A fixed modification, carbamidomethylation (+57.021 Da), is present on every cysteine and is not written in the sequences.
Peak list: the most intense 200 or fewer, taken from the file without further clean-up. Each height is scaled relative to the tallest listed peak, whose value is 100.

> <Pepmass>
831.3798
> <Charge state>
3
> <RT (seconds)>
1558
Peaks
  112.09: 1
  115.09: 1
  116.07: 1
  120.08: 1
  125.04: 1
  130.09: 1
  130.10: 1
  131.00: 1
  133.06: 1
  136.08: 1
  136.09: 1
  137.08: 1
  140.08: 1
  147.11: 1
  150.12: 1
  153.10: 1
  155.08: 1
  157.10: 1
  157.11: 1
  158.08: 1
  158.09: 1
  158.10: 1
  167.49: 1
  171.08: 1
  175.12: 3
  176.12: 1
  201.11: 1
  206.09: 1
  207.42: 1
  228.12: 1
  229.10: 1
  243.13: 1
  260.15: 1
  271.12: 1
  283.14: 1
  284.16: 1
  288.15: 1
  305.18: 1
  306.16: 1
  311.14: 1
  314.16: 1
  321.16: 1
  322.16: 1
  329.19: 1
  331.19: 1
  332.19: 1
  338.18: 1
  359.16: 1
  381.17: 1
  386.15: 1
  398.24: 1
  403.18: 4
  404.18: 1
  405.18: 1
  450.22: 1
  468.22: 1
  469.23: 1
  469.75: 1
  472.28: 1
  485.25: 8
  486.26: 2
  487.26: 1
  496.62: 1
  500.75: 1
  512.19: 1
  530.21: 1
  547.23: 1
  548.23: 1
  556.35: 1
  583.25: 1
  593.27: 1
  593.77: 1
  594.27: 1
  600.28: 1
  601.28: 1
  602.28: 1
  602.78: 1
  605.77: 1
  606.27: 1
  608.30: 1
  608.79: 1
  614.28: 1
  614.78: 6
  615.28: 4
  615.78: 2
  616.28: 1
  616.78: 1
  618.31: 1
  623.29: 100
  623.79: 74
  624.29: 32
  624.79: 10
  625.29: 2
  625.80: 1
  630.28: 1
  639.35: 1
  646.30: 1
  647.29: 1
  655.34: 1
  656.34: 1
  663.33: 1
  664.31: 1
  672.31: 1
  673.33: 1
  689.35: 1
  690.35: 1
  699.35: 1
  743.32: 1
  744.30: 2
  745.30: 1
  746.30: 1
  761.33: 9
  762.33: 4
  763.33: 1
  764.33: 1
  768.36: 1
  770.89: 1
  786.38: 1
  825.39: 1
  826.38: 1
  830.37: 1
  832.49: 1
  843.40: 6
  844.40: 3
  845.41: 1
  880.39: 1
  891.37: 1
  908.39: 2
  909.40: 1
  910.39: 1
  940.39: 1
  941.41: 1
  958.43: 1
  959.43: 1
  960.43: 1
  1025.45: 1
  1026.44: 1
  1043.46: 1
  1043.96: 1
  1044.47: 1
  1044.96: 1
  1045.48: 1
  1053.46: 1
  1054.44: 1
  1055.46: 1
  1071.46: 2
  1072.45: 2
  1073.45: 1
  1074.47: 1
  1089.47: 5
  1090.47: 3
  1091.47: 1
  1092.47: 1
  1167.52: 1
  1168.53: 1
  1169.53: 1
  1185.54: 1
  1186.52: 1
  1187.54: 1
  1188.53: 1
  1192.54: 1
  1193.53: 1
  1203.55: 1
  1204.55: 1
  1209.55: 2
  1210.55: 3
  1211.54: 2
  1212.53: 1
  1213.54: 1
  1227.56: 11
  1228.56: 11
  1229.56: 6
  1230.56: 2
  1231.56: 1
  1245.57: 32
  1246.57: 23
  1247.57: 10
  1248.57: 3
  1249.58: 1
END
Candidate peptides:
#1 [Acetyl]-TDGGGWTVFQRRMDGSVDFYR: 90%
Modifications: acetylation on the N-terminus | Formula: C109H158N32O34S | Monoisotopic mass: 2491.1339 Da | Precursor mass error: -6.5 ppm | Intensity explained: 85% | Cleavages seen: 10 of 20 | Species: Homo sapiens | Observed mass: 2491.118 Da | Order not fixed by the main ion series: T1-R11
Peak labels: 112.09 = imm. R-NH3, 116.07 = a1, 120.08 = imm. F, 136.08 = imm. Y, 137.08 = imm. Y isotope, 157.11 = y1-H2O, 158.09 = y1-NH3, 175.12 = y1, 176.12 = y1 isotope, 243.13 = y3++, 260.15 = int(RM-CO), 283.14 = int(FY-CO), 288.15 = int(RM), 311.14 = int(FY), 321.16 = y2-NH3, 322.16 = y2-NH3 isotope, 338.18 = y2, 359.16 = int(DGSV), 403.18 = int(RMD), 404.18 = int(RMD) isotope, 468.22 = y3-NH3, 469.23 = y3-NH3 isotope, 485.25 = y3, 486.26 = y3 isotope, 487.26 = y3 2nd isotope, 583.25 = y4-NH3, 600.28 = y4, 601.28 = y4 isotope, 614.28 = y10-H2O++, 614.78 = y10-NH3++, 615.28 = y10-NH3++ isotope, 615.78 = y10-NH3++ 2nd isotope, 616.28 = y10-NH3++ 3rd isotope, 623.29 = y10++, 623.79 = y10++ isotope, 624.29 = y10++ 2nd isotope, 624.79 = y10++ 3rd isotope, 699.35 = y5, 786.38 = y6, 826.38 = y7-NH3, 843.40 = y7, 844.40 = y7 isotope, 845.41 = y7 2nd isotope, 958.43 = y8, 959.43 = y8 isotope, 960.43 = y8 2nd isotope, 1071.46 = y9-H2O, 1072.45 = y9-H2O isotope, 1073.45 = y9-H2O 2nd isotope, 1089.47 = y9, 1090.47 = y9 isotope, 1091.47 = y9 2nd isotope, 1092.47 = y9 3rd isotope, 1227.56 = y10-H2O, 1228.56 = y10-H2O isotope, 1229.56 = y10-H2O 2nd isotope, 1230.56 = y10-H2O 3rd isotope, 1245.57 = y10, 1246.57 = prec++

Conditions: Origin (species): Homo sapiens. Ion dissociation was performed by HCD.